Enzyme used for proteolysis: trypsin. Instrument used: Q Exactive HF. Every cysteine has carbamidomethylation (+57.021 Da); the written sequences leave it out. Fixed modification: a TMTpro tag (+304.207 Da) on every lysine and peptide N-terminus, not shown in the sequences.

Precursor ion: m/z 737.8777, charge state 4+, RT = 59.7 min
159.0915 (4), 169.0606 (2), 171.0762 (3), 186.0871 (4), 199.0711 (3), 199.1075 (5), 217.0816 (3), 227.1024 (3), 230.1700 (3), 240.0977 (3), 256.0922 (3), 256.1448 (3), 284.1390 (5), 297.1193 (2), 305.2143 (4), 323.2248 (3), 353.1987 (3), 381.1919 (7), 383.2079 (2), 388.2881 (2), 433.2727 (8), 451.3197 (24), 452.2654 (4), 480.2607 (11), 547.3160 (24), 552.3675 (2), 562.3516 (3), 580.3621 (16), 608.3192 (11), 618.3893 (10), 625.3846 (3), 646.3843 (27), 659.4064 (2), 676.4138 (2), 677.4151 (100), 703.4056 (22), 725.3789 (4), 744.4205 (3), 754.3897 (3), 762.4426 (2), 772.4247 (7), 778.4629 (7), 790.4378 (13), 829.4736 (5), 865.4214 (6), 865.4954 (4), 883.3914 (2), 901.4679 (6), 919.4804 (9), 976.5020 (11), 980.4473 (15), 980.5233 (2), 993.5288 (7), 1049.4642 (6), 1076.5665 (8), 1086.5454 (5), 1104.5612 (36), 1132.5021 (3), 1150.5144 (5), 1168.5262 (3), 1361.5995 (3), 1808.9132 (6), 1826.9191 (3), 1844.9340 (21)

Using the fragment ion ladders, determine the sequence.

The 4+ precursor ion, m/z 737.8777, has neutral mass 2947.482 Da.

y series, read from the C-terminus, beginning at water plus a proton (19.018):
y1 451.3197: +432.3019 = K(+304.21)
y2 580.3621: +129.0424 = E
y3 677.4151: +97.0530 = P
y4 778.4629: +101.0478 = T
y5 865.4954: +87.0325 = S
y6 980.5233: +115.0279 = D
y ion 1844.9340: +864.4107 = a stretch that the mass alone does not identify
Spacing between the final y ion and MH+: 1103.55 = a stretch that the mass alone does not identify

In the b series, reading runs from the N-terminus and begins at a proton (1.007):
b1 433.2727: +432.2654 = Q with the terminal +304.21
b2 547.3160: +114.0433 = N
b3 646.3843: +99.0683 = V
b4 703.4056: +57.0213 = G
b5 790.4378: +87.0322 = S
b6 919.4804: +129.0426 = E
b7 976.5020: +57.0216 = G
b8 1104.5612: +128.0592 = Q

These steps get as far as QNVGSEGQ[864.4107]DSTPEK, leaving the gaps open.

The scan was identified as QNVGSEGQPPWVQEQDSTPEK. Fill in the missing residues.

864.4107 Da is PPWVQEQ, whose residues add up to 864.413.
Its calculated mass is 2947.481 Da, and the precursor gives 2947.482.

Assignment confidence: almost certain
Interpreted peaks: 451.3197 y1, 580.3621 y2, 677.4151 y3, 778.4629 y4, 865.4954 y5, 980.5233 y6, 1844.9340 y13, 433.2727 b1, 547.3160 b2, 646.3843 b3, 703.4056 b4, 790.4378 b5, 919.4804 b6, 976.5020 b7, 1104.5612 b8, 562.3516 y2-H2O, 659.4064 y3-H2O, 1826.9191 y13-H2O, 772.4247 b5-H2O, 901.4679 b6-H2O, 1086.5454 b8-H2O, 618.3893 a3, 762.4426 a5, 1076.5665 a8, 186.0871 int. GQ, 199.0711 int. SE-H2O, 199.1075 int. TP, 217.0816 int. SE, 227.1024 int. PE, 256.1448 int. PW-CO, 284.1390 int. PW, 381.1919 int. PPW, 383.2079 int. PWV, 480.2607 int. PPWV, 608.3192 int. PPWVQ, 159.0915 W immonium, 305.2143 whole tag